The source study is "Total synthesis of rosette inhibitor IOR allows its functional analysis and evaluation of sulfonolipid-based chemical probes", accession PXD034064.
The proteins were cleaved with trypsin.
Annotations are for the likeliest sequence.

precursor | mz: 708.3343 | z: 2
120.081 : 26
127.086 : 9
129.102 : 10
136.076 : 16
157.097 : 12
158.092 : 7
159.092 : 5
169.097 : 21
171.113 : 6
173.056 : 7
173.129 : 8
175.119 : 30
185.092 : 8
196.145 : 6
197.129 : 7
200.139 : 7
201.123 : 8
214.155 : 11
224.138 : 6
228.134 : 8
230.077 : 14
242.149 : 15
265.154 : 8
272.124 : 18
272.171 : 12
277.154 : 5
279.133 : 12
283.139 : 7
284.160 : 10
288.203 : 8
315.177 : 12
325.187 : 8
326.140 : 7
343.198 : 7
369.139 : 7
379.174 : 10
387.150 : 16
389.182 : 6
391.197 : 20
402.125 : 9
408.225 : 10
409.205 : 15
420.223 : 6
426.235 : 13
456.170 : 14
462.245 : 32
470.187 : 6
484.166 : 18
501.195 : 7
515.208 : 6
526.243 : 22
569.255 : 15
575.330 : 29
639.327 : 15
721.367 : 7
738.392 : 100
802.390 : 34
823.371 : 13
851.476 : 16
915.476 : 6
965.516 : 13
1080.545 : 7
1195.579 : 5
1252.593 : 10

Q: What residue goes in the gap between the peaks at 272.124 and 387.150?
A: Gap 115.026: aspartate (D), residue mass 115.027.

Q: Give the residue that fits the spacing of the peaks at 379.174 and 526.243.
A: The gap amounts to 147.069; the matching residue is phenylalanine (F) at residue mass 147.068.

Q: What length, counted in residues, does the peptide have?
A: It contains 12 residues.

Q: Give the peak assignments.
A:
ion	m/z
y6-64	738.392
y6	802.390
y4-64	462.245
y1	175.119
y5-64	575.330
immonium F	120.081
y4	526.243
int(NIY)	391.197
b3	272.124
b5-17	484.166
y7-64	851.476
immonium Y	136.076
b4	387.150
y5	639.327
y8-64	965.516
y3-64	315.177
b2	157.097
y3	379.174
a2	129.102
y11-64	1252.593
int(GDDN)	402.125
y9-64	1080.545
b5	501.195
b4-18	369.139
y1-17	158.092
y7	915.476
y10-64	1195.579

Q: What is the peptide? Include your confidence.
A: VGDDNIYIFGM[+15.9949]R (high)

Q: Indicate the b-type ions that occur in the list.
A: b2, b3, b4 and b5.

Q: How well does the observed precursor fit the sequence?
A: Calculation gives m/z 708.3348, hence an error of -0.7 ppm.

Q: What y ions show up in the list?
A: y1, y3, y4, y5, y6 and y7.